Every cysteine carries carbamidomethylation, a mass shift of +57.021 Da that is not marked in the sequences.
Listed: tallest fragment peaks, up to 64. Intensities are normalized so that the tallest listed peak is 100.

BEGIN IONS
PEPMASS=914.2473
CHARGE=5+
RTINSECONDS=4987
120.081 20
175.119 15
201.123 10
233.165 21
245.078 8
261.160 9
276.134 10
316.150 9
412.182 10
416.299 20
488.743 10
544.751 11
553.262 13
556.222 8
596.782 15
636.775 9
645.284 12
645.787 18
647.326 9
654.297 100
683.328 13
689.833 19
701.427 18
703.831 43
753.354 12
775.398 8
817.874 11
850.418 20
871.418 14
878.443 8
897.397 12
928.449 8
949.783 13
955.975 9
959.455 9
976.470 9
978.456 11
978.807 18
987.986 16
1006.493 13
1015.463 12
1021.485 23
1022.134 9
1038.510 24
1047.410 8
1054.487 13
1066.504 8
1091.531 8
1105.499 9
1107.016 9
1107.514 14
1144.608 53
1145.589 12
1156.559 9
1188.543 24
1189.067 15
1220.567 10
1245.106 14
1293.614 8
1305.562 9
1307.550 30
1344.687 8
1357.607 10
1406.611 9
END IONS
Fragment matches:
| m/z | ion |
|---|---|
| 120.081 | immonium F |
| 175.119 | y1 |
| 201.123 | int SL |
| 233.165 | a2 |
| 245.078 | int DE |
| 261.160 | b2 |
| 316.150 | int VES |
| 416.299 | y3 |
| 488.743 | b8 2+ |
| 544.751 | b9-NH3 2+ |
| 553.262 | b9 2+ |
| 596.782 | b10 2+ |
| 645.284 | b11-H2O 2+ |
| 645.787 | b11-NH3 2+ |
| 654.297 | b11 2+ |
| 701.427 | y6 |
| 703.831 | b12 2+ |
| 753.354 | b13 2+ |
| 775.398 | b6 |
| 817.874 | b14 2+ |
| 959.455 | b8-NH3 |
| 976.470 | b8 |
| 978.456 | y25 3+ |
| 987.986 | y17 2+ |
| 1021.485 | y26 3+ |
| 1038.510 | y18 2+ |
| 1091.531 | y9 |
| 1245.106 | y21 2+ |
Candidate: FLKRDDSNESDVVESLDEIYHTGTFAQIHEM(ox)QDLGDKLR (confidence 0.90)
Monoisotopic mass: 4566.1609 Da | Error: +8.6 ppm | Bond coverage: 16 of 38 | Protein match: Lon protease homolog, mitochondrial (LONP1, P36776) | Residues: 167-205 | Observed mass: 4566.200 Da

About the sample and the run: Species sampled: Homo sapiens. Sample conditions: clinical group: histologically normal; time: fetal; material: liver; extract: basic reversed-phase peptide fractionation; method: basic reversed-phase fractionation, LTQ Orbitrap Elite; fraction: 32. These are HCD spectra.